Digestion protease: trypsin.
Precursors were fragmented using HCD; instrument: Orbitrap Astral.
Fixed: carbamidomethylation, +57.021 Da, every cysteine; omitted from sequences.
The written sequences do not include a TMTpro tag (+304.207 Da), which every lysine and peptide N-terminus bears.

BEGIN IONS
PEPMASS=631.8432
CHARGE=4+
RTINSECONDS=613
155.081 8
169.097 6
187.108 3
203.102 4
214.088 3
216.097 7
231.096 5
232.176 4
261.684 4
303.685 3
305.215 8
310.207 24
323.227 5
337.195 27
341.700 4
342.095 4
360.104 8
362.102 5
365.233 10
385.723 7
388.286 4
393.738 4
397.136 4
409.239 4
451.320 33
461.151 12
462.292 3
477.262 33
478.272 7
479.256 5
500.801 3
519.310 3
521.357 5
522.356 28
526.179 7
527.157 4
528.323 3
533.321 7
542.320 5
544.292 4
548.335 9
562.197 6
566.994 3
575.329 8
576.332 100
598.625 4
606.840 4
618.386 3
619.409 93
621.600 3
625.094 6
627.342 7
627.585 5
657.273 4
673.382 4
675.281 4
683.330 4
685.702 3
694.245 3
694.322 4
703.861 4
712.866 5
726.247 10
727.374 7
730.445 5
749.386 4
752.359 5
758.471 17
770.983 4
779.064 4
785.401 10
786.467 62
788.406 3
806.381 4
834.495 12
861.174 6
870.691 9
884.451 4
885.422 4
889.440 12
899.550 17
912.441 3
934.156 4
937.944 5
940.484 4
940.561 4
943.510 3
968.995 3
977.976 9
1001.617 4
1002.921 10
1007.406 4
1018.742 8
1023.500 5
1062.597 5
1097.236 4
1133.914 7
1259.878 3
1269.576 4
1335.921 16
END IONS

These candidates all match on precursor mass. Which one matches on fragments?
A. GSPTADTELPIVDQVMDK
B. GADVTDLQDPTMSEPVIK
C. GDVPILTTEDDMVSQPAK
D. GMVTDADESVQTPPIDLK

Answer: C (GDVPILTTEDDMVSQPAK).

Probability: 99%
Peak assignments:
int. PA	169.10
int. VS	187.11
int. TT	203.10
int. SQ	216.10
int. TE	231.10
y2++	261.68
tag ion	305.22
y3++	310.21
int. EDD-H2O	342.10
int. EDD	360.10
int. DDM	362.10
y5-NH3++	409.24
y1	451.32
int. TEDD	461.15
b2	477.26
y2	522.36
a3	548.34
b3	576.33
y3	619.41
parent-H2O++++	627.34
parent-NH3++++	627.59
b4	673.38
y4-NH3	730.45
a5	758.47
b5	786.47
y5	834.50
b6	899.55